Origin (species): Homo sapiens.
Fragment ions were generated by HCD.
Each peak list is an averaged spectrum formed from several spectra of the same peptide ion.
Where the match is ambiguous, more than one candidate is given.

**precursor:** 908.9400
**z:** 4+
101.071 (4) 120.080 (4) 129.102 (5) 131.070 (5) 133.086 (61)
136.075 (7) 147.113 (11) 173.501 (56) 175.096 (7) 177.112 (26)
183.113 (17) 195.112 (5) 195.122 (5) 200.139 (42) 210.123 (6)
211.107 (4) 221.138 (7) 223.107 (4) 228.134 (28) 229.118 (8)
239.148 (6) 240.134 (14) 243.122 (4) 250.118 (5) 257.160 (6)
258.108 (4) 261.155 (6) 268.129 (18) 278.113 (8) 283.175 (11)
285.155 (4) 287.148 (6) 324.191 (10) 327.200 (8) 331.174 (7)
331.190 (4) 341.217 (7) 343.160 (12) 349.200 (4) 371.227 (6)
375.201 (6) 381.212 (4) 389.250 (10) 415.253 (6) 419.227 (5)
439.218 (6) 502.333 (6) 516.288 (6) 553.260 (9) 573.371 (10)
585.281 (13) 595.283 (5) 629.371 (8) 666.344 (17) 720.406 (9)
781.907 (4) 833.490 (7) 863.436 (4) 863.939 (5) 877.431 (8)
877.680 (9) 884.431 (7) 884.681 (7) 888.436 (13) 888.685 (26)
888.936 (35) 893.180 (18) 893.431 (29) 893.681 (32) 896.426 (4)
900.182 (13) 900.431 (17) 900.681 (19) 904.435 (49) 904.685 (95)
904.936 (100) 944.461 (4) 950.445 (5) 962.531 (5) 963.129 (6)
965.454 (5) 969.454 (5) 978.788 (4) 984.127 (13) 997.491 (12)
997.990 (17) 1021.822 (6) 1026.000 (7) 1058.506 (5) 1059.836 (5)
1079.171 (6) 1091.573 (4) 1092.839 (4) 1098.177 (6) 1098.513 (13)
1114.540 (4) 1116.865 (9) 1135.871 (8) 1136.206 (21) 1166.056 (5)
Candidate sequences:
1. QVLDNLTM(ox)EKSDLEM(ox)QYETLQEELM(ox)ALKKN [firm, 99%]
Chemical formula: C153H254N38O57S3
Calculated monoisotopic mass: 3631.7307 Da
Intensity explained: 43%
Bond coverage: 16 of 29
Source protein: Keratin, type I cytoskeletal 9 (KRT9, P35527)
Location: 262-291
Peaks accounted for:
m/z 904.936: prec-NH3^4+ isotope
m/z 904.685: prec-NH3^4+
m/z 904.435: prec-H2O^4+
m/z 200.139: a2
m/z 228.134: b2
m/z 1136.206: y28^3+ isotope
m/z 666.344: b6-NH3
m/z 984.127: y24^3+
m/z 1098.513: y27^3+ isotope
m/z 343.160: int LDN
m/z 324.191: b3-NH3
m/z 389.250: y3
m/z 573.371: y5
m/z 553.260: b5-NH3
m/z 720.406: y6
m/z 1135.871: y28^3+
m/z 136.075: Y immonium
m/z 341.217: b3
m/z 833.490: y7
m/z 439.218: b4-NH3
m/z 210.123: b2-H2O
m/z 1021.822: y25^3+
m/z 261.155: y2
m/z 1098.177: y27^3+
m/z 502.333: y4
m/z 962.531: y8
m/z 1059.836: y26^3+
m/z 863.939: y14^2+ isotope
m/z 950.445: y23^3+
m/z 863.436: y14^2+
m/z 211.107: b2-NH3
m/z 1091.573: y9
m/z 781.907: y13^2+
m/z 101.071: a1